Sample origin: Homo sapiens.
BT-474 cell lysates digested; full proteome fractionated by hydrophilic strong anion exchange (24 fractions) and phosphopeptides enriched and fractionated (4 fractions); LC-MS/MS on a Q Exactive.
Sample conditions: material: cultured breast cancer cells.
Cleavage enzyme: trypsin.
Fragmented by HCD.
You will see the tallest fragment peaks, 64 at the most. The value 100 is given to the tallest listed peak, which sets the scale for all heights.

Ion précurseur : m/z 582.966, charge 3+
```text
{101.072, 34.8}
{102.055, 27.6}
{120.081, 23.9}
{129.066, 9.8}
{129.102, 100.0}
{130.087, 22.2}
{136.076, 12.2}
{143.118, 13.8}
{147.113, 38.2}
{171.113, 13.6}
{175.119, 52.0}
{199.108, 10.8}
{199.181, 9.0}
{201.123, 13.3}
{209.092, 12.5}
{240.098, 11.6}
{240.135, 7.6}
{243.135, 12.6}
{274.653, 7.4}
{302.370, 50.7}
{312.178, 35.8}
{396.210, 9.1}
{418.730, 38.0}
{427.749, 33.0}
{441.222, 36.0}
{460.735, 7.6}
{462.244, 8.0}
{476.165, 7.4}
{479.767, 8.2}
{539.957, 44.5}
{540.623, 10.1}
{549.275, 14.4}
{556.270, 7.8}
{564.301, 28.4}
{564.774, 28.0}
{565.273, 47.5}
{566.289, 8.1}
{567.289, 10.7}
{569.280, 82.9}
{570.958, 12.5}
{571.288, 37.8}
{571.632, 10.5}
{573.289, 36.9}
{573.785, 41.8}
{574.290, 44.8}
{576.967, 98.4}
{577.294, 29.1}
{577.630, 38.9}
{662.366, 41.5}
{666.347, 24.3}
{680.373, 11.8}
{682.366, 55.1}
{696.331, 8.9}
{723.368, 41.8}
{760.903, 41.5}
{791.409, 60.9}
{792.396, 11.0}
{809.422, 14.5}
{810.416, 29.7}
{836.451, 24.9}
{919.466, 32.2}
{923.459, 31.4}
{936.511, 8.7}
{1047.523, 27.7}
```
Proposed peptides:
  EPPRSLEQQLQEHR (0.99)
Mods: none | Calculated mass: 1745.8809 Da | Bonds covered: 11 of 13 | Organism: Homo sapiens
Ions assigned: 576.967 precursor-H2O(3+), 569.280 y4, 791.409 b7-H2O, 682.366 y5, 175.119 y1, 539.957 y13(3+), 662.366 b6-H2O, 760.903 y12(2+), 577.630 precursor-NH3(3+) 13C, 441.222 y3, 312.178 y2, 101.072 imm(Q), 919.466 b8-H2O, 810.416 y6, 577.294 precursor-NH3(3+), 1047.523 b9-H2O, 102.055 a1, 809.422 b7, 549.275 b5-H2O, 201.123 SL internal, 243.135 LE internal, 209.092 b2-H2O, 680.373 b6, 792.396 b7-NH3, 199.108 a2, 567.289 b5, 396.210 b7-H2O(2+), 462.244 b4-H2O